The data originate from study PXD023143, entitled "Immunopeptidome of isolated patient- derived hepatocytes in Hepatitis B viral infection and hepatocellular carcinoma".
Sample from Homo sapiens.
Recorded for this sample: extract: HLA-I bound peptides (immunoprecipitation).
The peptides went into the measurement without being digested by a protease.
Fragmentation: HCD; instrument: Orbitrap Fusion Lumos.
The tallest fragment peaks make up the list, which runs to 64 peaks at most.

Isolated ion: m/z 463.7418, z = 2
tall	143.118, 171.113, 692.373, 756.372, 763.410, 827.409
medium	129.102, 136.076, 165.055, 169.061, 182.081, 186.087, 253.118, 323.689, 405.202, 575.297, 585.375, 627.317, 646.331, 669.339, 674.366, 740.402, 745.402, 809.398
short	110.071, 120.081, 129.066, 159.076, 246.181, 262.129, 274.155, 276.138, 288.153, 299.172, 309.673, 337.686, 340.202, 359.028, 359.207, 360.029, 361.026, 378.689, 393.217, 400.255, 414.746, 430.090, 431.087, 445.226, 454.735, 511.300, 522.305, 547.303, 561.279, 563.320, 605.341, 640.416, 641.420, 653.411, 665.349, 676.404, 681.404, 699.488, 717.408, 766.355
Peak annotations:
182.081 y1
253.118 y2
522.305 y4
669.339 y5
756.372 y6
378.689 y6 2+
827.409 y7
171.113 b2
561.279 b5
674.366 b6
337.686 b6 2+
745.402 b7
605.341 y5-CH4SO
692.373 y6-CH4SO
763.410 y7-CH4SO
809.398 y7-H2O
405.202 y7-H2O 2+
681.404 b7-CH4SO
143.118 a2
717.408 a7
454.735 precursor-H2O 2+
159.076 int(AS)
136.076 imm(Y)
Peptide call: VASM(ox)RLAY
Match probability: 0.99
Other candidates: nothing close
Calculated mass: 925.4691 Da | Error: -0.1 ppm | Bonds covered: 7 of 7 | Source protein: ADP-ribosylation factor GTPase-activating protein 2 (ARFGAP2, Q8N6H7) | Protein positions: 271-278